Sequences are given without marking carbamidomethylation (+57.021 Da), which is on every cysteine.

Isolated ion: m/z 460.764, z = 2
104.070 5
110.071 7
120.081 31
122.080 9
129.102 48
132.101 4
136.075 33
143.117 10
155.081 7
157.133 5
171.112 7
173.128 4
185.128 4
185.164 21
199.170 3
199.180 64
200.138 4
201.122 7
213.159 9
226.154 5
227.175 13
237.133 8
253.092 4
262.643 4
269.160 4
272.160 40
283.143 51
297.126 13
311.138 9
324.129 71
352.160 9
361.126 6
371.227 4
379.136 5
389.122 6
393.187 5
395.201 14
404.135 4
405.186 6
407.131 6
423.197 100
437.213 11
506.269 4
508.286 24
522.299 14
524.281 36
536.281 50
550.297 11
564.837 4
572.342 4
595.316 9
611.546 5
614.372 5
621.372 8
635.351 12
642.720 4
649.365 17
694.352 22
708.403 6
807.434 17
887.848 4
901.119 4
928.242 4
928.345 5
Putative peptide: LLADHVPGV (99%)
Mods: none; Chemical formula: C42H69N11O12; Monoisotopic mass: 919.5127 Da; Intensity explained: 46%; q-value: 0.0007; Precursor neutral mass: 919.513 Da; Stretches of unproven order: A3-D4, P7-V9
Explained peaks:
104.070 5 ?
110.071 7 immonium H
120.081 31 ?
122.080 9 ?
129.102 48 ?
132.101 4 ?
136.075 33 ?
143.117 10 ?
155.081 7 ?
157.133 5 ?
171.112 7 ?
173.128 4 ?
185.128 4 ?
185.164 21 ?
199.170 3 ?
199.180 64 a2
200.138 4 ?
201.122 7 ?
213.159 9 ?
226.154 5 ?
227.175 13 b2
237.133 8 ?
253.092 4 ?
262.643 4 ?
269.160 4 ?
272.160 40 y3
283.143 51 ?
297.126 13 ?
311.138 9 ?
324.129 71 ADH internal
352.160 9 DHV internal
361.126 6 ?
371.227 4 y4
379.136 5 ?
389.122 6 ?
393.187 5 ?
395.201 14 ?
404.135 4 ?
405.186 6 ?
407.131 6 ?
423.197 100 ADHV internal
437.213 11 LADH internal
506.269 4 ?
508.286 24 y5
522.299 14 a5
524.281 36 ?
536.281 50 ?
550.297 11 b5
564.837 4 ?
572.342 4 ?
595.316 9 ?
611.546 5 ?
614.372 5 ?
621.372 8 a6
635.351 12 ?
642.720 4 ?
649.365 17 b6
694.352 22 y7
708.403 6 ?
807.434 17 y8
887.848 4 ?
901.119 4 ?
928.242 4 ?
928.345 5 ?

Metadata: Recorded for this sample: organism: Homo sapiens infected with Mycobacterium bovis BCG; strain: THP-1; material: macrophage-like cells (PMA-differentiated); treatment: infection with BCG-GFP; extract: HLA class I-bound peptides (W6/32 immunoprecipitation); fraction: pooled odd HPLC fractions. The spectra come from peptides that were not subjected to protease digestion. The experiment used Orbitrap Fusion Lumos as its mass spectrometer.